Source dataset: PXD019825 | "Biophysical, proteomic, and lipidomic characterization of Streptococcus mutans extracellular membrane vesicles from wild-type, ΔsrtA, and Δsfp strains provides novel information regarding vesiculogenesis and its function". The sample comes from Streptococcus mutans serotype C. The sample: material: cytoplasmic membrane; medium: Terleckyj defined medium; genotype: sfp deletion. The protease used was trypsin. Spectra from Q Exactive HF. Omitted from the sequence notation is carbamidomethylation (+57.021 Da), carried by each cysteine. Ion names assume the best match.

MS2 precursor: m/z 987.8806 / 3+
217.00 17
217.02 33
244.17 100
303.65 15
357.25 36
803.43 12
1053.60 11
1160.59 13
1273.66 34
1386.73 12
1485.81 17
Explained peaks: y2 +PK (244.17), y3 +L (357.25), y9 (1053.60), b10 (1160.59), b11 +L (1273.66), b12 +L (1386.73), b13 +V (1485.81)
ID: EVELLGKEFDLLVYFLQNQNVILPK, probable
Calculated mass: 2960.6263 Da; Share of listed intensity explained: 74%; Bond coverage: 7 of 24; Source protein: Response regulator transcription factor (IGS65_002625, A0AAX1K4K9); Neutral mass: 2960.620 Da; Order not shown by the fragments: E1-D10, Y14-L16, Q17-I22, P24-K25